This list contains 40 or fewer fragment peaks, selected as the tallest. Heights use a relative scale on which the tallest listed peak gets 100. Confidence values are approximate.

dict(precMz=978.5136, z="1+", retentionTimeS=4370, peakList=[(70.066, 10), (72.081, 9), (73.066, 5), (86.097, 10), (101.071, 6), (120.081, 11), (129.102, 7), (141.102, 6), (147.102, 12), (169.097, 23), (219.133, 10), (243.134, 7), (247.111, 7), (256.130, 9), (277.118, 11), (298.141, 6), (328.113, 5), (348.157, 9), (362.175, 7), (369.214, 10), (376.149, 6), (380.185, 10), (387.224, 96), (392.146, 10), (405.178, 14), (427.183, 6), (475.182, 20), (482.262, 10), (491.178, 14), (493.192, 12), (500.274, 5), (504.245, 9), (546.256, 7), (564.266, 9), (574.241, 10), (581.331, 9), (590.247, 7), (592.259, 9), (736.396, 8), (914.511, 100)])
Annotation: imm. V = 72.08, imm. L/I = 86.10, b2 = 243.13, y3-H2O = 362.18, y3 = 380.19, b5-H2O = 482.26, b5 = 500.27, b6-H2O = 581.33, y7 = 736.40
Match: LEVGTVM(+15.99)TL - 90%
Mods: oxidation on M7 | Elemental formula: C42H75N9O15S | Calculated mass: 977.5103 Da | Precursor error: -4.1 ppm | Intensity explained: 14% | Cleavages seen: 3 of 8 | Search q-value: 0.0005 | Protein: 1-phosphatidylinositol 4,5-bisphosphate phosphodiesterase gamma-1 (PLCG1, P19174) | Location: 29-37 | Protein's organism: Homo sapiens

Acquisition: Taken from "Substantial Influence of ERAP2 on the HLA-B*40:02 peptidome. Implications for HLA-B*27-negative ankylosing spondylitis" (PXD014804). In terms of species, the sample is from Homo sapiens. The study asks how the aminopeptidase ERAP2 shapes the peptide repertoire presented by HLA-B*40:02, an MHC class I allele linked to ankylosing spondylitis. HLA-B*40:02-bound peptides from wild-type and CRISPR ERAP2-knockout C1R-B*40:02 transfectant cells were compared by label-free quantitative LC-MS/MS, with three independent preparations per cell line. Recorded for this sample: strain: HMy2.C1R transfected with HLA-B*40:02; material: B lymphoblastoid cells; extract: HLA class I-bound peptides (W6/32 immunoaffinity, acid elution). No protease step here; the peptides were measured undigested. Spectra from Q Exactive, fragmentation method HCD.